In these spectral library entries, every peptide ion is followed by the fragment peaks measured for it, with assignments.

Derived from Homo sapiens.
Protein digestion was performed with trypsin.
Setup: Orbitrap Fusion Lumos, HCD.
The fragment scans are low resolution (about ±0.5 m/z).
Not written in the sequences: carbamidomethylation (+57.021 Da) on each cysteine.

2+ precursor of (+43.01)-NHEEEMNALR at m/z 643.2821
110.14:21 (imm(H)),
175.07:60 (y1+),
178.10:92,
179.01:18,
210.01:101,
212.04:28,
217.12:17,
224.11:56,
235.12:25,
250.05:25,
252.11:63,
267.11:54 (a2+),
277.04:17,
278.07:76 (b2-NH3+),
288.20:19 (y2+),
295.11:120 (b2+),
296.09:17,
359.18:28 (y3+),
379.14:33,
381.13:42,
383.19:17,
396.11:35 (a3+),
400.22:25,
407.16:82 (b3-NH3+),
408.06:18 (b3-NH3+ M+1),
414.13:22,
421.15:24,
424.16:86 (b3+),
432.16:17,
443.06:20,
461.12:21,
464.12:17,
473.28:47 (y4+),
490.73:22,
493.18:19,
501.26:17,
507.30:21,
508.17:17,
510.22:20,
511.19:32,
529.17:53,
535.19:25 (b4-H2O+),
536.15:48 (b4-NH3+),
540.19:46,
546.73:20,
547.25:52,
553.22:39 (b4+),
556.37:22,
564.27:24,
564.81:332 (y9++),
565.30:210,
569.76:19,
571.29:27,
572.22:26,
579.21:19,
581.19:18,
582.34:29,
583.26:60,
589.27:45,
590.02:29,
595.73:71,
596.18:35,
597.18:21,
598.78:24,
599.25:19,
600.24:25,
604.32:130 (y5+),
604.79:83,
605.29:63,
605.77:43,
606.17:21,
607.22:129,
607.75:18,
612.71:49,
613.33:122,
613.78:62,
615.23:23,
620.76:50,
621.20:54,
621.80:383,
622.30:158,
625.28:254,
625.75:123,
626.22:187,
626.72:77,
633.77:17,
634.30:116 (precursor-H2O++),
634.79:999,
635.27:464,
665.22:35 (b5-NH3+),
687.30:24,
733.40:124 (y6+),
734.37:36 (y6+ M+1),
844.43:21 (y7-H2O+),
862.45:329 (y7+),
863.40:101 (y7+ M+1),
973.43:50 (y8-H2O+),
991.44:393 (y8+),
992.43:117 (y8+ M+1),
998.36:22 (b8+)
Assignment confidence: 85%

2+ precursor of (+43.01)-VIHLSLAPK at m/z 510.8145
129.06:129 (y1-H2O+),
130.07:138 (y1-NH3+),
133.02:293,
143.05:165 (b1+),
147.05:176 (y1+),
151.07:111,
153.00:173,
157.01:181,
158.99:240,
163.04:175,
167.02:161,
173.12:120,
177.04:168,
179.04:140,
181.03:109,
185.04:254,
187.05:161,
195.08:166,
201.15:104,
215.06:149,
223.14:105,
226.09:149 (y2-H2O+),
231.04:122,
233.11:175,
237.13:110,
239.08:267,
241.04:127,
243.09:109,
244.14:763 (y2+),
245.09:160,
251.04:128,
259.03:114,
283.11:248,
285.11:123,
291.13:113,
327.19:266,
343.14:122,
347.15:107,
350.16:166,
357.23:116,
363.19:103,
365.18:120 (a3+),
371.24:150,
372.15:120,
379.15:132,
380.73:139,
383.17:767 (y7++),
383.67:174,
393.19:285 (b3+),
397.20:106,
401.14:169,
405.13:120,
411.07:110,
413.16:102,
415.21:237,
417.10:113,
421.17:102,
428.29:107 (y4+),
429.14:132,
431.13:110,
433.16:386,
435.22:161,
437.14:106,
439.18:173,
439.80:395 (y8++),
440.29:299,
447.23:218,
449.11:133,
451.17:305,
457.21:414,
458.20:161,
465.20:267,
471.78:114,
475.15:720,
476.16:163,
479.18:220,
489.31:394,
489.79:155,
492.44:103,
493.20:999,
494.20:102,
502.21:274,
506.25:117 (b4+),
515.29:131 (y5+),
522.25:106,
523.23:163,
558.26:167,
573.28:207,
574.28:178,
611.30:117,
628.46:319 (y6+),
629.41:106 (y6+ M+1),
759.42:177 (b7-H2O+),
760.36:204,
765.44:503 (y7+),
766.45:106 (y7+ M+1),
777.42:313 (b7+),
778.47:122 (b7+ M+1),
878.52:101 (y8+),
1002.40:133
Assignment confidence: 85%